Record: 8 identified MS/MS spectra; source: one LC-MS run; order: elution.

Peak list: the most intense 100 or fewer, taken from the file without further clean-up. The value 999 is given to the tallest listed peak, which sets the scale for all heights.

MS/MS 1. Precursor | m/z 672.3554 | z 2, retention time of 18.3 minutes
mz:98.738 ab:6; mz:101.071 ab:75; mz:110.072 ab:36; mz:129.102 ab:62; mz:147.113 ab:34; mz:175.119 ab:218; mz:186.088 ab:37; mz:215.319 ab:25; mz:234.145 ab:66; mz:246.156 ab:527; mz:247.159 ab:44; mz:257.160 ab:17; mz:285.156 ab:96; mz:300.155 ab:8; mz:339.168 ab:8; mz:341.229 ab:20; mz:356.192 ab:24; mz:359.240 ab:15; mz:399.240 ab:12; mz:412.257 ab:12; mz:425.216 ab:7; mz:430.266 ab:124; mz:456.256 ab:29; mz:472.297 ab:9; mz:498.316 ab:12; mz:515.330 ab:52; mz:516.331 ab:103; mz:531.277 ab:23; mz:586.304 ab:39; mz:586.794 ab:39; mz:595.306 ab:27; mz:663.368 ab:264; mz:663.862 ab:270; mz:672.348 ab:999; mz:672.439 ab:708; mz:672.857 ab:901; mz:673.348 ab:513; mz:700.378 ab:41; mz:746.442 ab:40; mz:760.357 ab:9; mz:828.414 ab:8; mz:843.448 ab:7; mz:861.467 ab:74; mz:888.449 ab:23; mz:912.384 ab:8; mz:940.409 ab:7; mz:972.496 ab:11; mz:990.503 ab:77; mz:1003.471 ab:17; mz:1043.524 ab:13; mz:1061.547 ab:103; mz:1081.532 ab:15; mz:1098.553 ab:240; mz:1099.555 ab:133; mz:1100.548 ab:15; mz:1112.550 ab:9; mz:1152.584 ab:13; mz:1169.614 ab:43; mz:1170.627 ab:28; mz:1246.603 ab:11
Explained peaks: 175.119 -> y1, 246.156 -> y2, 760.357 -> y7, 888.449 -> y8, 1003.471 -> y9, 341.229 -> b3, 456.256 -> b4, 1098.553 -> b10, 1081.532 -> b10-NH3, 285.156 -> int. GQV, 101.071 -> imm Q, 247.159 -> y2 isotope, 1099.555 -> b10 isotope
First choice: ALRDKDGQVDAR, 0.90
Mass error: +0.7 ppm
Protein: Protein kinase C binding protein 1 (Zmynd8, Q80Y82)
Protein positions: 319-330

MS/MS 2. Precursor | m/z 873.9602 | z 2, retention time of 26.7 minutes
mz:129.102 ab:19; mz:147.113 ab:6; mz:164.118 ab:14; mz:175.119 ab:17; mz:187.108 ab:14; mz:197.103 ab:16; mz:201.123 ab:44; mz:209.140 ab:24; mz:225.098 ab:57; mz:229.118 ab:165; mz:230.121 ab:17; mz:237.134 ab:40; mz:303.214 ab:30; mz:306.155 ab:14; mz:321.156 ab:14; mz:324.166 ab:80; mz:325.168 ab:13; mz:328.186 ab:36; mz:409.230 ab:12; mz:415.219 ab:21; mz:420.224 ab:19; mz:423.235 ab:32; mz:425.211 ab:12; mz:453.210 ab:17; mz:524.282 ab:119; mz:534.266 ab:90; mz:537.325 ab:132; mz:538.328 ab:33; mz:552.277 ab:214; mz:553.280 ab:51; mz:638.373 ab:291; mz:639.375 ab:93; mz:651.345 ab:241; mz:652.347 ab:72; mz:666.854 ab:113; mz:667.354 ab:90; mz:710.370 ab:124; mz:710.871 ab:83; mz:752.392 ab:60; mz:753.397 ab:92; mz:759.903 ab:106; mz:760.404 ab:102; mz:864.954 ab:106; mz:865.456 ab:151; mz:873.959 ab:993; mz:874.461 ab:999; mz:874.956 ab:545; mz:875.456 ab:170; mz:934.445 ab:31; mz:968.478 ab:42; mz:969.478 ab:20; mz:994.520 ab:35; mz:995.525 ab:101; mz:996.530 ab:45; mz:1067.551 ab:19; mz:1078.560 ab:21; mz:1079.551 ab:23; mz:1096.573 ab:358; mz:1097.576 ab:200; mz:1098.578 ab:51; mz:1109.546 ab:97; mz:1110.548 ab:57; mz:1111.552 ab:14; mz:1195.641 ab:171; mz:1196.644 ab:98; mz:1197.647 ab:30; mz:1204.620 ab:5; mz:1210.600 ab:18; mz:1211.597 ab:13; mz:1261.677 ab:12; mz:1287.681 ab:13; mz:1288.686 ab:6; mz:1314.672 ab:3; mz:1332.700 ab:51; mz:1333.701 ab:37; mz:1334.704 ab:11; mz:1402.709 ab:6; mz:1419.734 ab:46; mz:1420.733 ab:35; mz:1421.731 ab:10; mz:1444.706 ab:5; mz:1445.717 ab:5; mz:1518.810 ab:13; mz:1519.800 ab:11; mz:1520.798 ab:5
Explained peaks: 147.113 -> y1, 303.214 -> y2, 537.325 -> y4, 638.373 -> y5, 753.397 -> y6, 995.525 -> y8, 1096.573 -> y9, 1195.641 -> y10, 1332.700 -> y11, 666.854 -> y11^2+, 1419.734 -> y12, 710.370 -> y12^2+, 1518.810 -> y13, 759.903 -> y13^2+, 229.118 -> b2, 328.186 -> b3, 415.219 -> b4, 552.277 -> b5, 651.345 -> b6, 752.392 -> b7, 994.520 -> b9, 1109.546 -> b10, 1210.600 -> b11, 1444.706 -> b13, 129.102 -> y1-H2O, 1078.560 -> y9-H2O, 1079.551 -> y9-NH3, 1402.709 -> y12-NH3, 534.266 -> b5-H2O, 201.123 -> a2, 524.282 -> a5, 864.954 -> prec-H2O^2+, 873.959 -> prec^2+, 187.108 -> int. VS, 197.103 -> int. SH-CO, 209.140 -> int. HV-CO, 225.098 -> int. SH, 237.134 -> int. HV, 306.155 -> int. VSH-H2O, 324.166 -> int. VSH, 423.235 -> int. VSHV, 425.211 -> int. SHVT, 453.210 -> int. EVSH, 230.121 -> b2 isotope, 325.168 -> int. VSH isotope, 538.328 -> y4 isotope, 553.280 -> b5 isotope, 639.375 -> y5 isotope, 652.347 -> b6 isotope, 667.354 -> y11^2+ isotope, 710.871 -> y12^2+ isotope, 760.404 -> y13^2+ isotope, 865.456 -> prec-H2O^2+ isotope, 874.461 -> prec^2+ isotope, 874.956 -> prec^2+ 2nd isotope, 875.456 -> prec^2+ 3rd isotope, 996.530 -> y8 isotope, 1097.576 -> y9 isotope, 1098.578 -> y9 2nd isotope, 1110.548 -> b10 isotope, 1111.552 -> b10 2nd isotope, 1196.644 -> y10 isotope, 1197.647 -> y10 2nd isotope, 1211.597 -> b11 isotope, 1333.701 -> y11 isotope, 1334.704 -> y11 2nd isotope, 1420.733 -> y12 isotope, 1421.731 -> y12 2nd isotope, 1445.717 -> b13 isotope
First choice: VEVSHVTLEDTPHRK, 0.99
Mass error: -0.1 ppm
Protein: Zinc finger CCCH domain-containing protein 13 (Zc3h13, E9Q784)
Protein positions: 1233-1247

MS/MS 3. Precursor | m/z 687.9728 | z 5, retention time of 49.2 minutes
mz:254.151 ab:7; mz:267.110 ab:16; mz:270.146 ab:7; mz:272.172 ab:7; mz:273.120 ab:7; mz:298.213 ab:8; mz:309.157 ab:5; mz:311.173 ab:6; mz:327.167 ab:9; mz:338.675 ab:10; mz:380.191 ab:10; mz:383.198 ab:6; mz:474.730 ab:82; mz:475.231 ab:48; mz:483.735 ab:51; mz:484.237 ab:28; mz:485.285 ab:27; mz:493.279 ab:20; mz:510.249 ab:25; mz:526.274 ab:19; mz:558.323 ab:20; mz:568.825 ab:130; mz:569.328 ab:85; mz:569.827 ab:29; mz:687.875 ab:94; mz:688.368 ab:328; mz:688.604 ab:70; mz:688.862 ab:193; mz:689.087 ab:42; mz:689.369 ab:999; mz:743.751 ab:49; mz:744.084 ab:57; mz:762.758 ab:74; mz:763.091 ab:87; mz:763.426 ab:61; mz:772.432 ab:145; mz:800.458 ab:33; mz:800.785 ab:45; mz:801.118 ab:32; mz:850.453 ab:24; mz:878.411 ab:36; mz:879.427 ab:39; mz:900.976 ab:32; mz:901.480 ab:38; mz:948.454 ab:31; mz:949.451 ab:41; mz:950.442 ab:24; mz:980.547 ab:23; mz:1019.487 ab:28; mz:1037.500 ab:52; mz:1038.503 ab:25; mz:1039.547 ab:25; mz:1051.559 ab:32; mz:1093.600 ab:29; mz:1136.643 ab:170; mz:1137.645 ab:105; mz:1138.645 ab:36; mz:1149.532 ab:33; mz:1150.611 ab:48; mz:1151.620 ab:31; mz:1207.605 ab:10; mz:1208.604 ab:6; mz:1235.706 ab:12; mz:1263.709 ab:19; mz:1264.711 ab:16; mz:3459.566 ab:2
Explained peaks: 1136.643 -> y10, 568.825 -> y10^2+, 1235.706 -> y11, 980.547 -> y18^2+, 743.751 -> y21^3+, 762.758 -> y22^3+, 800.458 -> y23^3+, 267.110 -> b2, 380.191 -> b3, 493.279 -> b4, 383.198 -> b8^2+, 879.427 -> b9, 483.735 -> b10^2+, 1037.500 -> b11, 1207.605 -> b13, 1150.611 -> b24^2+, 338.675 -> b7-H2O^2+, 948.454 -> b10-H2O, 949.451 -> b10-NH3, 474.730 -> b10-H2O^2+, 1019.487 -> b11-H2O, 510.249 -> b11-H2O^2+, 270.146 -> int. PAT, 273.120 -> int. ANS, 327.167 -> int. GPAT, 475.231 -> b10-H2O^2+ isotope, 484.237 -> b10^2+ isotope, 569.328 -> y10^2+ isotope, 569.827 -> y10^2+ 2nd isotope, 744.084 -> y21^3+ isotope, 763.091 -> y22^3+ isotope, 763.426 -> y22^3+ 2nd isotope, 800.785 -> y23^3+ isotope, 801.118 -> y23^3+ 2nd isotope, 1038.503 -> b11 isotope, 1137.645 -> y10 isotope, 1138.645 -> y10 2nd isotope, 1208.604 -> b13 isotope
First choice: HELLGSGANSALGPATPSREALAVPEVERPPGKK, 0.90
Mass error: +0.2 ppm
Protein: Vertnin (Vrtn, Q3SYK4)
Protein positions: 352-385

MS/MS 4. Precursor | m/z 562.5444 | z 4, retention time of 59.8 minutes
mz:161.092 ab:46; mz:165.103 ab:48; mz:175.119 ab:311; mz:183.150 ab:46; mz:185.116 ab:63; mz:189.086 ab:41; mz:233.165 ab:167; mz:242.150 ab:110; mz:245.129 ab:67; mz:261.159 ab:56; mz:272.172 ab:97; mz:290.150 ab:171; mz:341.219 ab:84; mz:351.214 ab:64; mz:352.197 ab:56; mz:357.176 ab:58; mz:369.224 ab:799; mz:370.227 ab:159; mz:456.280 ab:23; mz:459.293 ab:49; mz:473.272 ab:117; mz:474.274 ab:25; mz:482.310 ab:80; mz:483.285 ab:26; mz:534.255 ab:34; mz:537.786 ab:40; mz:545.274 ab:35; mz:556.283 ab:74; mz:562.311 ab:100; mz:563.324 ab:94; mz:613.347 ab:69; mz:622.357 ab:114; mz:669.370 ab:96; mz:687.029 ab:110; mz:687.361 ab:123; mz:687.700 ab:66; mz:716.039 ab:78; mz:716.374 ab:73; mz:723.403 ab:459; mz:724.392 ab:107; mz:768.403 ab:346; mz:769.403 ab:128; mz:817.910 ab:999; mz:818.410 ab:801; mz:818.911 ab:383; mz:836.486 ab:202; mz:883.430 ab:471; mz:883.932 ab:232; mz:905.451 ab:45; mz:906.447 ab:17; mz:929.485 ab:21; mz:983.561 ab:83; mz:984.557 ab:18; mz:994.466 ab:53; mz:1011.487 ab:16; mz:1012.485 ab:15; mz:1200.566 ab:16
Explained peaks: 175.119 -> y1, 272.172 -> y2, 369.224 -> y3, 185.116 -> y3^2+, 482.310 -> y4, 613.347 -> y5, 687.029 -> y17^3+, 716.039 -> y18^3+, 189.086 -> b2, 817.910 -> b14^2+, 883.430 -> b15^2+, 351.214 -> y3-H2O, 352.197 -> y3-NH3, 161.092 -> a2, 245.129 -> int. MI, 370.227 -> y3 isotope, 687.361 -> y17^3+ isotope, 687.700 -> y17^3+ 2nd isotope, 716.374 -> y18^3+ isotope, 818.410 -> b14^2+ isotope, 818.911 -> b14^2+ 2nd isotope, 883.932 -> b15^2+ isotope
First choice: TSSAVDRQREYLLDMIPPR, 0.90
Mass error: +0.3 ppm
Protein: Transcriptional repressor p66 alpha (Gatad2a, Q8CHY6)
Protein positions: 602-620
Apparently also in the isolation window: AAFITYLQAK, 2+, precursor 563.32. Ions: 290.150 -> b3, 459.293 -> y4, 622.357 -> y5, 723.403 -> y6, 836.486 -> y7, 983.561 -> y8

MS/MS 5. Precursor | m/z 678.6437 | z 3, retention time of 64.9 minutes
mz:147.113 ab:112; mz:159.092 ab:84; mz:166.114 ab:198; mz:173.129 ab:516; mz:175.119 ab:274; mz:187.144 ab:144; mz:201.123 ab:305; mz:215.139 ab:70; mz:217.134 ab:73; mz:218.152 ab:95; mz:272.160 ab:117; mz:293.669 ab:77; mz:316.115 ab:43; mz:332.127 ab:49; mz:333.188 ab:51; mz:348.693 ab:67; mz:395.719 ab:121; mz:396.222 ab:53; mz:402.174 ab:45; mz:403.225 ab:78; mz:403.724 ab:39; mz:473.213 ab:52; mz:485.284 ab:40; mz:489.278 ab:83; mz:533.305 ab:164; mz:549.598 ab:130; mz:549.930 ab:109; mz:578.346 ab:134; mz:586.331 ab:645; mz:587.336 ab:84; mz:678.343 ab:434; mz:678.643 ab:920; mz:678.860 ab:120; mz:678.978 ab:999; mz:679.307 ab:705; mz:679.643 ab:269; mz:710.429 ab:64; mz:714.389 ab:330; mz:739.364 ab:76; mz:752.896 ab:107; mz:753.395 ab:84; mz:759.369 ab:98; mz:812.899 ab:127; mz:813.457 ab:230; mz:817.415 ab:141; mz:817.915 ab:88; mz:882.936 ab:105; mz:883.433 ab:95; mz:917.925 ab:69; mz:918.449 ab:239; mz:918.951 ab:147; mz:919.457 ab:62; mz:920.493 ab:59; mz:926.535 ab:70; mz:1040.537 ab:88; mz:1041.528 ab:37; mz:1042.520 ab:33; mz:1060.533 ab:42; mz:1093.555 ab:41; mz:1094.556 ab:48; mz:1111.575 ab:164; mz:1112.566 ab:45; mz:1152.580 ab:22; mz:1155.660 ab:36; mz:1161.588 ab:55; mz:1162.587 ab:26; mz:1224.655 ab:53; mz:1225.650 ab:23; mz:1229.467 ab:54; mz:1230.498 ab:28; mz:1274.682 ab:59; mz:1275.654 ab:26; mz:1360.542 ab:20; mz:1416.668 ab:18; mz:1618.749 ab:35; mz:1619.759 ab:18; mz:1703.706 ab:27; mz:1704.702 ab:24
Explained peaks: 175.119 -> y1, 166.114 -> y2^2+, 403.225 -> y6^2+, 1229.467 -> b10, 1360.542 -> b11, 1703.706 -> b14, 678.643 -> prec^3+, 403.724 -> y6^2+ isotope, 678.978 -> prec^3+ isotope, 679.307 -> prec^3+ 2nd isotope, 679.643 -> prec^3+ 3rd isotope, 1704.702 -> b14 isotope
First choice: SGQDMRDFYEMLTERR, 0.90
Mass error: -0.1 ppm
Protein: Msx2-interacting protein (Spen, Q62504)
Protein positions: 603-618

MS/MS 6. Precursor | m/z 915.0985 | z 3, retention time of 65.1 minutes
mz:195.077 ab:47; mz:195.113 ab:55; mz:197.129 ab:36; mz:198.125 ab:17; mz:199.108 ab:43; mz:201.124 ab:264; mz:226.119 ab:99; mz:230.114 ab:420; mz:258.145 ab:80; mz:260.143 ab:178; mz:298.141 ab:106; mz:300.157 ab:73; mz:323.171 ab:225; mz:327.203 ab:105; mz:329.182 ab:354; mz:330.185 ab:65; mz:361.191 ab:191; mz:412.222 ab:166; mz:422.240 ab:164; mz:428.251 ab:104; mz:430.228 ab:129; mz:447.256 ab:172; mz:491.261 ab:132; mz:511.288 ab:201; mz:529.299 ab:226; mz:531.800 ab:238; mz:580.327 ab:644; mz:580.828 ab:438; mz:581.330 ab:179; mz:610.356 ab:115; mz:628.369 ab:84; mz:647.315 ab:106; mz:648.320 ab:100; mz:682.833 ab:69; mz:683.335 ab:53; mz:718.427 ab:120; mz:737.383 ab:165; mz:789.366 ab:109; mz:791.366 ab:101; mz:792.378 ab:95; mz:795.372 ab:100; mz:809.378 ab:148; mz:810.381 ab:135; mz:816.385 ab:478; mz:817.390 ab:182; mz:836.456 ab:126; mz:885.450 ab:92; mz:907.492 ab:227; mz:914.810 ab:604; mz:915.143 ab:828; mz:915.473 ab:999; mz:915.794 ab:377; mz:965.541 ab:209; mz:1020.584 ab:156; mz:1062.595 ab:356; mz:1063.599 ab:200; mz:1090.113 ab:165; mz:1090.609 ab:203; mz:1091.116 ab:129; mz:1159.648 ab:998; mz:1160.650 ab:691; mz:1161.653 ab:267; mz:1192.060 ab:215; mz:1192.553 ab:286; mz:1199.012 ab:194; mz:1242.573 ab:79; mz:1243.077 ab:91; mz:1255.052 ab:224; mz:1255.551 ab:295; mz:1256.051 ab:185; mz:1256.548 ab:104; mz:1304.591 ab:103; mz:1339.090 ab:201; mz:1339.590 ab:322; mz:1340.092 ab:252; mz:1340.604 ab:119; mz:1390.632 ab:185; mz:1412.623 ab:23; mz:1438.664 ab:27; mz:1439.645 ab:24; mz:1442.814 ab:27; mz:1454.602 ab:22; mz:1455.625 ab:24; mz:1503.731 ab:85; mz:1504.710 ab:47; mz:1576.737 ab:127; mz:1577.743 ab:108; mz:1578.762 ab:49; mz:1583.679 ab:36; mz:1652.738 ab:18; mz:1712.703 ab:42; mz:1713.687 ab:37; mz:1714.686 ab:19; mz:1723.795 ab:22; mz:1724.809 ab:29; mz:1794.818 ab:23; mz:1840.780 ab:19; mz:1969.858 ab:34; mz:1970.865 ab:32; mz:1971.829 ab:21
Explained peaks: 816.385 -> y8, 682.833 -> y12^2+, 1576.737 -> y14, 1723.795 -> y15, 1192.060 -> y22^2+, 1242.573 -> y23^2+, 260.143 -> b2, 361.191 -> b3, 683.335 -> y12^2+ isotope, 817.390 -> y8 isotope, 1192.553 -> y22^2+ isotope, 1243.077 -> y23^2+ isotope, 1577.743 -> y14 isotope, 1724.809 -> y15 isotope
First choice: MKTPADTGFAFPDWAYKPESSPGSR, 0.90
Mass error: -0.4 ppm
Protein: ETS domain-containing transcription factor ERF (Erf, P70459)
Protein positions: 1-25

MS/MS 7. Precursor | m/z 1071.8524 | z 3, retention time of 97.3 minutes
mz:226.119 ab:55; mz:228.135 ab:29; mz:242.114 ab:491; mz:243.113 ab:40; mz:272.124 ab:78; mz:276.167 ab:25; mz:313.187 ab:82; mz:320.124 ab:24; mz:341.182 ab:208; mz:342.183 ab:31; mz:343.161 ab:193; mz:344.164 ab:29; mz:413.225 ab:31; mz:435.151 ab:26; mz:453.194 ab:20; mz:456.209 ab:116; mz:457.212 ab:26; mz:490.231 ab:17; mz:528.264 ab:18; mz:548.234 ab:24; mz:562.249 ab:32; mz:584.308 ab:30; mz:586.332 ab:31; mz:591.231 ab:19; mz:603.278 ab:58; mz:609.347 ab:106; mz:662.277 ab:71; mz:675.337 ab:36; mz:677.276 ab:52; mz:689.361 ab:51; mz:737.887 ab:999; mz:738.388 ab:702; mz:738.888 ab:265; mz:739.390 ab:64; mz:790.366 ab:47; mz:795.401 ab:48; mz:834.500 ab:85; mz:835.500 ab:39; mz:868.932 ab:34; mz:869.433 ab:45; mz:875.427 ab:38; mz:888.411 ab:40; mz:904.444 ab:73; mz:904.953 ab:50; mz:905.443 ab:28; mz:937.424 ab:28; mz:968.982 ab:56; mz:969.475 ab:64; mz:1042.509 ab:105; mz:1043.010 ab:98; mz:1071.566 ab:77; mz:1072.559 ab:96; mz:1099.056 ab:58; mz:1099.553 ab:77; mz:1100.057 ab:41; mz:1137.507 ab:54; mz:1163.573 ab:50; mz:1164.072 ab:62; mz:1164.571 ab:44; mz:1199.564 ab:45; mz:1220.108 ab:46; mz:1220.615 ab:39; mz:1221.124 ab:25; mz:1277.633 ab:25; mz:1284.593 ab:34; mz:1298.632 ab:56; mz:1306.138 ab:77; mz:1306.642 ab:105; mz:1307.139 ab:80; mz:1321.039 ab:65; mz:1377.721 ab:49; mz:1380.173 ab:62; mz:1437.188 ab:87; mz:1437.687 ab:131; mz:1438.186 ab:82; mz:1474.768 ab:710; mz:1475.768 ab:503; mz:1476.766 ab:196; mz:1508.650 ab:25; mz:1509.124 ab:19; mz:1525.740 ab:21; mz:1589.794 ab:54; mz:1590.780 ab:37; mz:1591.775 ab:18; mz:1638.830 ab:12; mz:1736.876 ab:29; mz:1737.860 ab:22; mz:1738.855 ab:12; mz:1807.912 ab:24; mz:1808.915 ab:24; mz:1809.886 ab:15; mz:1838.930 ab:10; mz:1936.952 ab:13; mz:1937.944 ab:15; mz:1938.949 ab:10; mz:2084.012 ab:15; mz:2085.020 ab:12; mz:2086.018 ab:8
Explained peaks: 276.167 -> y2, 413.225 -> y3, 609.347 -> y5, 834.500 -> y7, 1377.721 -> y12, 689.361 -> y12^2+, 1474.768 -> y13, 737.887 -> y13^2+, 1589.794 -> y14, 795.401 -> y14^2+, 1736.876 -> y15, 868.932 -> y15^2+, 1807.912 -> y16, 1936.952 -> y17, 968.982 -> y17^2+, 2084.012 -> y18, 1042.509 -> y18^2+, 1099.056 -> y19^2+, 1163.573 -> y20^2+, 1220.108 -> y21^2+, 1277.633 -> y22^2+, 1306.138 -> y23^2+, 1437.188 -> y25^2+, 242.114 -> b3, 341.182 -> b4, 456.209 -> b5, 603.278 -> b6, 888.411 -> b9, 313.187 -> a4, 228.135 -> int. AGV, 272.124 -> int. GVD, 320.124 -> int. DFG, 343.161 -> int. AGVD, 435.151 -> int. DFGD, 457.212 -> int. FDPP, 342.183 -> b4 isotope, 344.164 -> int. AGVD isotope, 738.388 -> y13^2+ isotope, 738.888 -> y13^2+ 2nd isotope, 739.390 -> y13^2+ 3rd isotope, 835.500 -> y7 isotope, 869.433 -> y15^2+ isotope, 969.475 -> y17^2+ isotope, 1043.010 -> y18^2+ isotope, 1099.553 -> y19^2+ isotope, 1100.057 -> y19^2+ 2nd isotope, 1164.072 -> y20^2+ isotope, 1164.571 -> y20^2+ 2nd isotope, 1220.615 -> y21^2+ isotope, 1221.124 -> y21^2+ 2nd isotope, 1306.642 -> y23^2+ isotope, 1307.139 -> y23^2+ 2nd isotope, 1437.687 -> y25^2+ isotope, 1438.186 -> y25^2+ 2nd isotope, 1475.768 -> y13 isotope, 1476.766 -> y13 2nd isotope, 1808.915 -> y16 isotope, 1937.944 -> y17 isotope, 1938.949 -> y17 2nd isotope, 2085.020 -> y18 isotope, 2086.018 -> y18 2nd isotope
First choice: (ac)-AAGVDFGDLELFEAFDPPEESTPKPVHTR, 0.99
Mass error: +1.6 ppm
Protein: Zinc finger CCHC domain-containing protein 8 (Zcchc8, Q9CYA6)
Protein positions: 2-30

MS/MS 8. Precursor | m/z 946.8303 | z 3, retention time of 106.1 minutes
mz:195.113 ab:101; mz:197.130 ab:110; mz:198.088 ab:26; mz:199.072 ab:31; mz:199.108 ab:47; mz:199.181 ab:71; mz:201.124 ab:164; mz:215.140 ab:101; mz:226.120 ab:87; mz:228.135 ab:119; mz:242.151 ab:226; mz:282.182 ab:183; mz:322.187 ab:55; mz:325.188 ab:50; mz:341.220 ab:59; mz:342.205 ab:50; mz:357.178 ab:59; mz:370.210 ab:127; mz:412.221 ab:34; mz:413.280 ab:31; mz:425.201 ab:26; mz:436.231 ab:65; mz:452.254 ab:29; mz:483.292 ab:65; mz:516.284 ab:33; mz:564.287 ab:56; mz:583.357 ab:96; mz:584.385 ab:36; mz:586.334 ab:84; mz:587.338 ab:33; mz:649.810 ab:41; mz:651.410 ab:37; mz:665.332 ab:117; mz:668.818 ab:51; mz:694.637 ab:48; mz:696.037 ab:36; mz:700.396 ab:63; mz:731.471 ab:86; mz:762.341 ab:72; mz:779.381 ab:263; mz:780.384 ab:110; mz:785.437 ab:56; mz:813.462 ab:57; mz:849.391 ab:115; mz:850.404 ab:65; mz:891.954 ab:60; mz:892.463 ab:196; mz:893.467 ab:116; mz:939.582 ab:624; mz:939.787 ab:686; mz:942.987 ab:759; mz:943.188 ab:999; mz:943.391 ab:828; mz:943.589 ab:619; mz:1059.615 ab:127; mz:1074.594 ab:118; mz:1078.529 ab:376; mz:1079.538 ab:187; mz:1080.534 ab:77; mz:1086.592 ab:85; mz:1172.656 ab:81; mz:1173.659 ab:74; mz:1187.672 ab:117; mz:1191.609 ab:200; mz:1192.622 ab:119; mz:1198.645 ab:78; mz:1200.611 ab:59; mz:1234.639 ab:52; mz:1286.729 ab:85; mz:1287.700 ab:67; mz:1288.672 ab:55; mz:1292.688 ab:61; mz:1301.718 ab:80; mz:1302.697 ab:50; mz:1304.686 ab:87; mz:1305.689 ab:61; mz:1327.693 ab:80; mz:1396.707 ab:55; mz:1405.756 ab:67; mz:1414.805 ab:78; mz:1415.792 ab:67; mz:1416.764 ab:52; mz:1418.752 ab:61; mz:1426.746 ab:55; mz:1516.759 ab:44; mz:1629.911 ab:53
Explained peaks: 322.187 -> y2, 436.231 -> y3, 564.287 -> y4, 665.332 -> y5, 779.381 -> y6, 892.463 -> y7, 1078.529 -> y9, 1191.609 -> y10, 1405.756 -> y12, 201.124 -> b2, 413.280 -> b4, 762.341 -> y6-NH3, 1516.759 -> y13-H2O, 282.182 -> b3-H2O, 780.384 -> y6 isotope, 893.467 -> y7 isotope, 1079.538 -> y9 isotope, 1080.534 -> y9 2nd isotope
First choice: VTVLGYGLLTTDAETLLDALNTQNFR, 0.90
Mass error: -4.2 ppm
Protein: DNA annealing helicase and endonuclease ZRANB3 (Zranb3, Q6NZP1)
Protein positions: 127-152

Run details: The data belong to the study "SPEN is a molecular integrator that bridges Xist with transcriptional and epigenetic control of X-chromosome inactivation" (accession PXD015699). Sample source (organism): Mus musculus. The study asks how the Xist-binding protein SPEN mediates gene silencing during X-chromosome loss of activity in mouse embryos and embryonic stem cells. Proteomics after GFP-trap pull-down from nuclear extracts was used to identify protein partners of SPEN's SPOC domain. Sample details: material: nuclear extract; extract: GFP-trap immunoprecipitate. Protease: trypsin. Tandem mass spectra were obtained on Q Exactive HF-X by means of HCD fragmentation.